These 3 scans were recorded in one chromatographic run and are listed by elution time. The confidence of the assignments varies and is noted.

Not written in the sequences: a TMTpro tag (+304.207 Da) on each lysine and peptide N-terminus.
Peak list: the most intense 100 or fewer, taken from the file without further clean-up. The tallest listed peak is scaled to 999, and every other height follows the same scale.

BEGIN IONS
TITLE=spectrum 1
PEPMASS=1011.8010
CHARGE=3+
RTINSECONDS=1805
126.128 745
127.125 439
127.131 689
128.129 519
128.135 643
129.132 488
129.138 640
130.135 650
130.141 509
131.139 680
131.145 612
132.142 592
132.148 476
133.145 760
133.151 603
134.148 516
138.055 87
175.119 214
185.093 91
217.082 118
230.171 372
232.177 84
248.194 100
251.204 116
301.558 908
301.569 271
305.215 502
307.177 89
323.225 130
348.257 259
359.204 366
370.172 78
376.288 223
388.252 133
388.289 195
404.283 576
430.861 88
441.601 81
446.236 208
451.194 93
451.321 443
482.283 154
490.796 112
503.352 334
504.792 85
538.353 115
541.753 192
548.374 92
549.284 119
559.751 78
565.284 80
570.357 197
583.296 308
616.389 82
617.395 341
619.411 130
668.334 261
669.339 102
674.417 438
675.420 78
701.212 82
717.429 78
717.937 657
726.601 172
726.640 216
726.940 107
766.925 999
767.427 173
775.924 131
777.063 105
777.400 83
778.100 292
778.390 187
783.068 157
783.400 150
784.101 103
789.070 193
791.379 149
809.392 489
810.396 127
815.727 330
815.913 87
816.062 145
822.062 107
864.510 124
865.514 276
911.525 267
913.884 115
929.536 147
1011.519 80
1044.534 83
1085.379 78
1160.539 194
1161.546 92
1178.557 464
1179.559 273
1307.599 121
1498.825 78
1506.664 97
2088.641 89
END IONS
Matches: {"VVNGPAS[Phospho]PSESTSEEPGSQPEHSPSR": "30%", "VVNGPASPS[Phospho]ESTSEEPGSQPEHSPSR": "25%", "VVNGPASPSES[Phospho]TSEEPGSQPEHSPSR": "20%", "VVNGPASPSESTS[Phospho]EEPGSQPEHSPSR": "10%"}
Marked peaks (first sequence): 175.119 [y1], 359.204 [y3], 446.236 [y4], 583.296 [y5], 809.392 [y7], 1178.557 [y11], 1307.599 [y12], 404.283 [b1], 503.352 [b2], 617.395 [b3], 674.417 [b4], 565.284 [y5-H2O], 791.379 [y7-H2O], 1160.539 [y11-H2O], 911.525 [b7-H3PO4], 376.288 [a1], 370.172 [int. PGSQ], 451.194 [int. PEHS], 305.215 [intact tag], 126.128 [reporter ion], 127.125 [reporter ion], 127.131 [reporter ion], 128.129 [reporter ion], 128.135 [reporter ion], 129.132 [reporter ion], 129.138 [reporter ion], 130.135 [reporter ion], 130.141 [reporter ion], 131.139 [reporter ion], 131.145 [reporter ion], 132.142 [reporter ion], 132.148 [reporter ion], 133.145 [reporter ion], 133.151 [reporter ion], 134.148 [reporter ion], 675.420 [b4 M+1], 810.396 [y7 M+1], 1161.546 [y11-H2O M+1], 1179.559 [y11 M+1]

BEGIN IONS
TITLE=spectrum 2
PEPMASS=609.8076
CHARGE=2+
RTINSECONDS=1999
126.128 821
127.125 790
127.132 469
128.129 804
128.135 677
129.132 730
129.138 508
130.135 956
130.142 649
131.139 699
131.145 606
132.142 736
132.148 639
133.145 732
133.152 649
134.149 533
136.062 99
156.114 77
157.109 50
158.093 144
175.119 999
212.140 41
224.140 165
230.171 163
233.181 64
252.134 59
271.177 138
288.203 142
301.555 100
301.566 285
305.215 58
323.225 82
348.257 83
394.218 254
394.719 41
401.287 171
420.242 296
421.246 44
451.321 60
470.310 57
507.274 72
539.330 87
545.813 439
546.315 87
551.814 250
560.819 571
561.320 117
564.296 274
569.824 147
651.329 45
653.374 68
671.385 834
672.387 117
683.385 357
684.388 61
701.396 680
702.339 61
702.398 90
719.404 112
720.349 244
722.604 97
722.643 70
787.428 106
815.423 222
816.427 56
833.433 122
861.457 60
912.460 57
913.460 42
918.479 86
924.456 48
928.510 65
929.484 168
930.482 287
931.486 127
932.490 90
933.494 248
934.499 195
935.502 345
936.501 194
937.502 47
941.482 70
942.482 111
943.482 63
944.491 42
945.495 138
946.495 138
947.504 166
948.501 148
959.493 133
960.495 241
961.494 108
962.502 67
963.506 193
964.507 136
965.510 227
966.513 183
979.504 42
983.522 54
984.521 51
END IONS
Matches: {"DSGSS[Phospho]LIR": "99%"}
Molecular formula: C41[13C]7H85N12[15N]2O20P; Monoisotopic mass: 1217.5978 Da; Precursor mass error: +2.4 ppm; Bonds covered: 7 of 7
Marked peaks: 175.119 [y1], 288.203 [y2], 401.287 [y3], 420.242 [b1], 507.274 [b2], 564.296 [b3], 651.329 [b4], 157.109 [y1-H2O], 158.093 [y1-NH3], 271.177 [y2-NH3], 470.310 [y4-H3PO4], 701.396 [y7-H3PO4], 720.349 [b5-H3PO4], 833.433 [b6-H3PO4], 560.819 [precursor-H3PO4²⁺], 305.215 [intact tag], 126.128 [reporter ion], 127.125 [reporter ion], 127.132 [reporter ion], 128.129 [reporter ion], 128.135 [reporter ion], 129.132 [reporter ion], 129.138 [reporter ion], 130.135 [reporter ion], 130.142 [reporter ion], 131.139 [reporter ion], 131.145 [reporter ion], 132.142 [reporter ion], 132.148 [reporter ion], 133.145 [reporter ion], 133.152 [reporter ion], 134.149 [reporter ion], 421.246 [b1 M+1], 561.320 [precursor-H3PO4²⁺ M+1], 702.398 [y7-H3PO4 M+1]

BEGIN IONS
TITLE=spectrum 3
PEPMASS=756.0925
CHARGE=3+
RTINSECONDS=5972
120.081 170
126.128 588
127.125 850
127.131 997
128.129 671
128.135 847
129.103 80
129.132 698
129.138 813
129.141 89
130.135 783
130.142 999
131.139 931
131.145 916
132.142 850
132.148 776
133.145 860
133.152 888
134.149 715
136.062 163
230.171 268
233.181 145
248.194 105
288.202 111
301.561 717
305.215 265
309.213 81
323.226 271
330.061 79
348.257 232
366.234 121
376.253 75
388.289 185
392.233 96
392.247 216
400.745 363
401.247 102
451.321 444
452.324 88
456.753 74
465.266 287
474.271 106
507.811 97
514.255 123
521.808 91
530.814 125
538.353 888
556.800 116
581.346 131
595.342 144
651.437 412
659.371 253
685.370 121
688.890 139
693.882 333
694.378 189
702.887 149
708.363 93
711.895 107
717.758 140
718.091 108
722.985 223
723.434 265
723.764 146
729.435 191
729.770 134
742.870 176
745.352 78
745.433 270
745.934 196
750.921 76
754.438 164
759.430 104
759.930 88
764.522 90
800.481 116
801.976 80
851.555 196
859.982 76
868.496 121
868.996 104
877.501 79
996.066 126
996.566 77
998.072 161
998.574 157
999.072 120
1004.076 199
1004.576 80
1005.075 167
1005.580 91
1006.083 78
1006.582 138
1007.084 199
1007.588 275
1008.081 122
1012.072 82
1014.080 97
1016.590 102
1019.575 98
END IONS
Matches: {"RRNS[Phospho]ELFQSLISK": "99%"}
Molecular formula: C84[13C]14H167N24[15N]4O30P; Monoisotopic mass: 2265.2492 Da; Precursor mass error: +2.9 ppm; Bonds covered: 8 of 12
Marked peaks: 451.321 [y1], 538.353 [y2], 651.437 [y3], 764.522 [y4], 851.555 [y5], 309.213 [b2²⁺], 366.234 [b3²⁺], 514.255 [b5²⁺], 708.363 [b8²⁺], 800.481 [b4-H3PO4], 400.745 [b4-H3PO4²⁺], 465.266 [b5-H3PO4²⁺], 521.808 [b6-H3PO4²⁺], 595.342 [b7-H3PO4²⁺], 659.371 [b8-H3PO4²⁺], 702.887 [b9-H3PO4²⁺], 742.870 [b9-H2O²⁺], 759.430 [b10-H3PO4²⁺], 723.434 [precursor-H3PO4³⁺], 120.081 [immonium F], 305.215 [intact tag], 126.128 [reporter ion], 127.125 [reporter ion], 127.131 [reporter ion], 128.129 [reporter ion], 128.135 [reporter ion], 129.132 [reporter ion], 129.138 [reporter ion], 129.141 [reporter ion], 130.135 [reporter ion], 130.142 [reporter ion], 131.139 [reporter ion], 131.145 [reporter ion], 132.142 [reporter ion], 132.148 [reporter ion], 133.145 [reporter ion], 133.152 [reporter ion], 134.149 [reporter ion], 401.247 [b4-H3PO4²⁺ M+1], 452.324 [y1 M+1], 723.764 [precursor-H3PO4³⁺ M+1], 759.930 [b10-H3PO4²⁺ M+1]

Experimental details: Species sampled: Mus musculus. Sample details: material: brain. Peptides were generated by digestion with trypsin. How were the spectra acquired? On Q Exactive HF, using HCD.